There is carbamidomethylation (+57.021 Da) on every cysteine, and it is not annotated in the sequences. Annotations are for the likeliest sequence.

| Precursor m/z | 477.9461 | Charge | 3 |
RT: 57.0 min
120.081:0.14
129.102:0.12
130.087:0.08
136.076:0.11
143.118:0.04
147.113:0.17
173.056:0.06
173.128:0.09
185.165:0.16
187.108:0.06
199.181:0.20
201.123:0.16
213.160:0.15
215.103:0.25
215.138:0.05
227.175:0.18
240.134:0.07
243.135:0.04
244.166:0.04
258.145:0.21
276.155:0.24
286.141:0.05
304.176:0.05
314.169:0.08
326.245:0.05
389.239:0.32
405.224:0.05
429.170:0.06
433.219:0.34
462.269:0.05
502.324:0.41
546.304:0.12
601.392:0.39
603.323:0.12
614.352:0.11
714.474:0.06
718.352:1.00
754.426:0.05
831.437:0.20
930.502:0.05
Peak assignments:
120.08: imm F
129.10: y1-H2O
130.09: y1-NH3
147.11: y1
173.06: GD internal
185.17: IV-CO internal
199.18: II-CO internal
213.16: IV internal
215.14: EL-CO internal
227.18: II internal
243.14: EL internal
258.15: y2-H2O
276.16: y2
286.14: LGD internal
304.18: b2
326.25: IVI internal
389.24: y3
405.22: a3
433.22: b3
502.32: y4
546.30: b4
601.39: y5
603.32: b5
714.47: y6
718.35: b6
831.44: b7
930.50: b8
Sequence: RFELGDIVIIEK
Est. probability: 0.99
Elemental formula: C66H110N16O19; Error: +2.2 ppm; Bond coverage: 10 of 11; Organism: Psylliodes chrysocephalus; Precursor neutral mass: 1430.816 Da; Residues the ladder does not order: R1-F2

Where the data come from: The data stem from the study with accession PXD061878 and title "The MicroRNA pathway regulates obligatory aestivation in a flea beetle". Taxonomy: Psylliodes chrysocephalus. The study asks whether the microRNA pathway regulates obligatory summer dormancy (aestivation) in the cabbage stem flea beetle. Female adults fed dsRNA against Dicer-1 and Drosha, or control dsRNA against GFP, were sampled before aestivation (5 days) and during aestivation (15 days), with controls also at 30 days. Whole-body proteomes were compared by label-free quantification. Conditions of this sample: material: whole body, adult females (pool of 4). The peptides come from proteins digested with trypsin. Instrument: Q Exactive (fragmentation by HCD).